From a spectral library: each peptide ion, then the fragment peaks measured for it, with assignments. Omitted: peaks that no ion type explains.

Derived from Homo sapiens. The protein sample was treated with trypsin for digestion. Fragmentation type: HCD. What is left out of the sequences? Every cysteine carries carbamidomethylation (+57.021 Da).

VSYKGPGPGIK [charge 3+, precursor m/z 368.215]
127.087 1 int. GP-CO
129.103 77 y1-H2O
130.087 8 y1-NH3
136.076 15 imm. Y
147.113 12 y1
155.082 4 int. GP
159.113 13 y3 2+
187.109 8 b2
207.639 2 y4 2+
212.104 2 int. GPG
223.109 49 int. SY-CO
251.103 5 int. SY
260.198 2 y2
268.167 2 int. PGI
284.677 2 y6 2+
292.167 7 int. YK
309.156 3 int. GPGP
317.220 2 y3
340.199 2 int. KGPG
349.189 1 int. YKG
377.236 33 y8 2+
414.273 13 y4
422.240 3 int. PGPGI
436.218 6 int. SYKG
458.768 11 y9 2+
471.294 11 y5
493.279 4 y10-H2O 2+
502.284 44 y10 2+
568.347 23 y6
625.369 100 y7
753.465 37 y8
Reliability: 99%

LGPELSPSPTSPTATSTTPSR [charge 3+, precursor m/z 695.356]
143.118 13 a2
155.082 15 int. GP
157.097 8 int. SP-CO
171.113 33 b2
175.119 55 y1
181.097 30 int. PT-H2O
185.092 19 int. SP
199.108 26 int. PT
201.123 9 int. LS
227.103 30 int. PE
268.129 24 int. SPT-H2O
284.124 27 int. GPE
286.140 14 int. SPT
340.187 23 int. PEL
359.204 36 y3
369.214 17 a4
397.208 30 b4
460.251 31 y4
482.297 21 a5
484.240 8 int. PTSPT
500.756 22 y10-H2O 2+
509.761 42 y10 2+
510.294 23 b5
561.299 54 y5
579.315 18 b6-H2O
597.325 22 b6
643.323 19 y13-H2O 2+
648.332 84 y6
749.379 100 y7
781.409 25 b8
820.417 58 y8
921.466 32 y9
979.511 9 b10
1000.508 26 y10-H2O
1018.516 75 y10
1048.531 25 b11-H2O
1066.542 22 b11
1105.549 19 y11
Reliability: 99%

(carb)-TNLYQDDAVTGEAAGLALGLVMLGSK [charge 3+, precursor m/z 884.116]
101.071 9 imm. Q
115.087 46 int. AA-CO
129.103 18 y1-H2O
136.076 31 imm. Y
143.082 78 int. AA
147.113 22 y1
228.135 16 int. NL
234.145 11 y2
241.094 83 b2-H2O
242.150 92 int. AGL
259.104 69 b2
288.119 8 int. TGE
291.167 31 y3
329.182 24 int. AVTG
344.194 38 a3
372.188 100 b3
404.251 23 y4
535.251 20 b4
535.292 31 y5
634.360 15 y6
747.445 16 y7
804.466 80 y8
917.550 41 y9
988.587 45 y10
1101.671 9 y11
1158.691 35 y12
1229.735 18 y13
1300.769 10 y14
1486.827 8 y16
1587.880 9 y17
1588.874 10 y17 isotope
Reliability: 99%

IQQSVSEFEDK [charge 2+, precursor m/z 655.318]
120.080 8 imm. F
129.102 28 y1-H2O
130.086 10 y1-NH3
147.113 25 y1
199.071 11 int. SE-H2O
214.155 9 a2
216.098 9 int. QS
217.081 16 int. SE
225.123 41 b2-NH3
242.150 79 b2
257.124 12 int. QQ
262.139 49 y2
277.118 10 int. EF
297.155 9 int. QSV-H2O
315.166 7 int. QSV
364.149 15 int. SEF
370.208 11 b3
373.171 25 y3-H2O
391.181 28 y3
392.145 17 int. FED
493.191 7 int. SEFE
525.740 12 y9-H2O 2+
538.250 62 y4
589.768 33 y10-H2O 2+
649.282 9 y5-H2O
667.293 20 y5
754.324 100 y6
853.392 24 y7
922.419 8 y8-H2O
940.424 63 y8
1050.470 18 y9-H2O
1051.456 49 y9-NH3
1068.482 44 y9
1179.516 22 y10-NH3
Reliability: 99%